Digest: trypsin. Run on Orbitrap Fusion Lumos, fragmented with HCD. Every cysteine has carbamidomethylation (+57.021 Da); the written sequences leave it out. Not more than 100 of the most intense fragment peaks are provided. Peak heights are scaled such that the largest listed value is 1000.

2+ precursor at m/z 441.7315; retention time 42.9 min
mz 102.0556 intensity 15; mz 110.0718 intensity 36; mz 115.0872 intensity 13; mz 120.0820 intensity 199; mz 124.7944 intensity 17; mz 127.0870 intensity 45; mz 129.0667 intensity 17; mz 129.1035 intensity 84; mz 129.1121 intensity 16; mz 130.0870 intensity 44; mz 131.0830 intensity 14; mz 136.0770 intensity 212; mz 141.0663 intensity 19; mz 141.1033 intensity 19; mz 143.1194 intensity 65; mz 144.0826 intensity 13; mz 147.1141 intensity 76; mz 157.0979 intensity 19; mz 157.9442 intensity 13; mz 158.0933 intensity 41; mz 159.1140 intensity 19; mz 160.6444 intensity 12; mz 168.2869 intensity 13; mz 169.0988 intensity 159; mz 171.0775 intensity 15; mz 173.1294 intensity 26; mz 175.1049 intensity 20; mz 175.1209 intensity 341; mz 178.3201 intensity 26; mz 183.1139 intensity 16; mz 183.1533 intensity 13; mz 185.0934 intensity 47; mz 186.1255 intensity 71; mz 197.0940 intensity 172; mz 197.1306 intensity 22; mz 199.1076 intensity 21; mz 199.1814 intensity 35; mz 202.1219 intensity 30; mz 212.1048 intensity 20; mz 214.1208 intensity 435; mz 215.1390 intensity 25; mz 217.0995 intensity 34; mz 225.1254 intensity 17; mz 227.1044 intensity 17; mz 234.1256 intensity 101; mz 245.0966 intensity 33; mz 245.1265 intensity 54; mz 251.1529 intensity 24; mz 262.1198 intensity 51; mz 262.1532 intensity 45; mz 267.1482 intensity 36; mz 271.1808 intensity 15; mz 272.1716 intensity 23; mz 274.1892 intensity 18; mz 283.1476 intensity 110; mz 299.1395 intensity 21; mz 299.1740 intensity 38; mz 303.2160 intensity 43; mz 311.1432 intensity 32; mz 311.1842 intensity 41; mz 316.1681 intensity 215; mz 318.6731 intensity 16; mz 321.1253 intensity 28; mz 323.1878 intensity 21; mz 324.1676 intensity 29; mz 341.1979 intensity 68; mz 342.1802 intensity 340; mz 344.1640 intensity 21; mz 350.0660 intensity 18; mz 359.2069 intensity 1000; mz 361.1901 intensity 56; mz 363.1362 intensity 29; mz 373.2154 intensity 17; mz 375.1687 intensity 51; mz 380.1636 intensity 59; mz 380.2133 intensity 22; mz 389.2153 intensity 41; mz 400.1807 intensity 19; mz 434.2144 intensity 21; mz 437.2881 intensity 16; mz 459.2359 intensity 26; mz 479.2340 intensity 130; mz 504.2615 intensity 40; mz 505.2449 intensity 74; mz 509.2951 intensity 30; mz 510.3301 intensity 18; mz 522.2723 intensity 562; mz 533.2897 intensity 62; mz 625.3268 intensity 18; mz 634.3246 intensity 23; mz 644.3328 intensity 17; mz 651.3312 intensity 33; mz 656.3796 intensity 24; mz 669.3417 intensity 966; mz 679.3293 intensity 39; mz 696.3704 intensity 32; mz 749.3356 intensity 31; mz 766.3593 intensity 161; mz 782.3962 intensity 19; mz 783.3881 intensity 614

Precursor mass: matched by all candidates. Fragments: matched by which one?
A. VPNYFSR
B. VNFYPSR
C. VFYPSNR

(B)

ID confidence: confident
What each peak is: y(3) at 359.2069; y(5) at 669.3417; y(6) at 783.3881; y(4) at 522.2723; b(2) at 214.1208; y(1) at 175.1209; y(3)-17 at 342.1802; imm. Y at 136.0770; imm. F at 120.0820; b(2)-17 at 197.0940; y(6)-17 at 766.3593; int FY-28 at 283.1476; int NF-28 at 234.1256; y(4)-17 at 505.2449; a(2) at 186.1255; y(3)-18 at 341.1979; b(3) at 361.1901; y(2)-17 at 245.1265; int NF at 262.1198; int PS at 185.0934; y(2) at 262.1532; y(1)-17 at 158.0933; y(4)-18 at 504.2615; y(5)-18 at 651.3312; int FY at 311.1432; b(3)-17 at 344.1640; int PS-28 at 157.0979